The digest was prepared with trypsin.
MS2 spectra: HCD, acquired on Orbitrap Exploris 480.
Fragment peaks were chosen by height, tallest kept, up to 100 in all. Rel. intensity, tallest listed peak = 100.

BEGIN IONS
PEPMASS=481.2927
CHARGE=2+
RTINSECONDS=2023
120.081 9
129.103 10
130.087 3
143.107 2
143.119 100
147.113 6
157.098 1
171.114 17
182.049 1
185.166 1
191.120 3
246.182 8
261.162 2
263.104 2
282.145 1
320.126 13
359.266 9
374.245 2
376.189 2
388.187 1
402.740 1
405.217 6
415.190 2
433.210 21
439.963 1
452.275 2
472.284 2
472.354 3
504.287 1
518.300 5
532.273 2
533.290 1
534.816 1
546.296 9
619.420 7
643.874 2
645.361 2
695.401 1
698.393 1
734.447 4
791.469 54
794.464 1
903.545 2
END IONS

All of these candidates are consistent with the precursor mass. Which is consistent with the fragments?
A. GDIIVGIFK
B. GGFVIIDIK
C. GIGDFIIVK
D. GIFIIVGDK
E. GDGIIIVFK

GIGDFIIVK (C). Tally of matched b and y ions: 1 for A, 1 for B, 8 for C, 3 for D and 2 for E.

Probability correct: 99%
What each peak is:
m/z 120.081: imm F
m/z 129.103: y1-H2O
m/z 130.087: y1-NH3
m/z 143.119: a2
m/z 147.113: y1
m/z 171.114: b2
m/z 246.182: y2
m/z 261.162: internal-FI
m/z 263.104: internal-DF
m/z 320.126: internal-GDF
m/z 359.266: y3
m/z 374.245: internal-FII
m/z 376.189: internal-DFI
m/z 433.210: internal-IGDF
m/z 472.284: prec-H2O(2+)
m/z 472.354: y4
m/z 619.420: y5
m/z 698.393: b7-H2O
m/z 734.447: y6
m/z 791.469: y7